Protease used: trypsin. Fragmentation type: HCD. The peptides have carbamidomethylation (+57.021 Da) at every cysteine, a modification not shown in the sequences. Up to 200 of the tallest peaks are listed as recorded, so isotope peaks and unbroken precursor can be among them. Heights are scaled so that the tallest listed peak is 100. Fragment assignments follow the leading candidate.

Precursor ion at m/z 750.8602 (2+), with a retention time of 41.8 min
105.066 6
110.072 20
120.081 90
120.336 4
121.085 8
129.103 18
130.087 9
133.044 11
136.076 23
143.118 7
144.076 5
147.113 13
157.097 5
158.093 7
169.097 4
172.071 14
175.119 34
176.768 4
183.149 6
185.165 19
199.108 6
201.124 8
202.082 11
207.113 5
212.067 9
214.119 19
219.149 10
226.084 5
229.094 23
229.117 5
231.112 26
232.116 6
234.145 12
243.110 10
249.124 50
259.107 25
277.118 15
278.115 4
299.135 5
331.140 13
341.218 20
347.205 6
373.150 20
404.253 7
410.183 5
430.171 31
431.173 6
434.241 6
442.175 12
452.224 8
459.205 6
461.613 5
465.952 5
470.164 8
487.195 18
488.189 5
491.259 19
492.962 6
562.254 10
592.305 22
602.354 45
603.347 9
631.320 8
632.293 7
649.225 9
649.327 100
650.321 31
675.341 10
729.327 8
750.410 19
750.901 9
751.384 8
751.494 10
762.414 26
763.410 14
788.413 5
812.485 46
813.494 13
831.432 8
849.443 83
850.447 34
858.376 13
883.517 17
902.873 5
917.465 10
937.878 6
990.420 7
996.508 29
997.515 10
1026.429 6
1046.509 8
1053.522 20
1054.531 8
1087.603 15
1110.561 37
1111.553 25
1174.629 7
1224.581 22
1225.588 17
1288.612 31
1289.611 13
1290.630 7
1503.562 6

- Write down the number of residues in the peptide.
  Length: 15 residues.

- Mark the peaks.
  175.12 y1, 347.21 y3, 434.24 y4, 491.26 y5, 592.31 y6, 649.33 y7, 762.41 y8, 849.44 y9, 996.51 y10, 1053.52 y11, 1110.56 y12, 1224.58 y13, 277.12 b2, 158.09 y1-NH3, 631.32 y7-H2O, 632.29 y7-NH3, 831.43 y9-H2O, 259.11 b2-H2O, 373.15 b3-H2O, 430.17 b4-H2O, 487.20 b5-H2O, 249.12 a2, 144.08 int NG-CO, 172.07 int NG, 201.12 int SL, 229.09 int NGG, 120.08 F immonium, 121.09 F immonium 13C, 431.17 b4-H2O 13C, 850.45 y9 13C, 1054.53 y11 13C, 1225.59 y13 13C

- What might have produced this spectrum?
  EFNGGFSLGTGSATR, probability 99%
Further peaks fit a co-eluting peptide: VNNSGFAPLPTGISK/2 at m/z 751.41, with 147.11 y1, 214.12 b2, 234.15 y2, 404.25 y4, 602.35 y6, 812.49 y8, 997.52 b10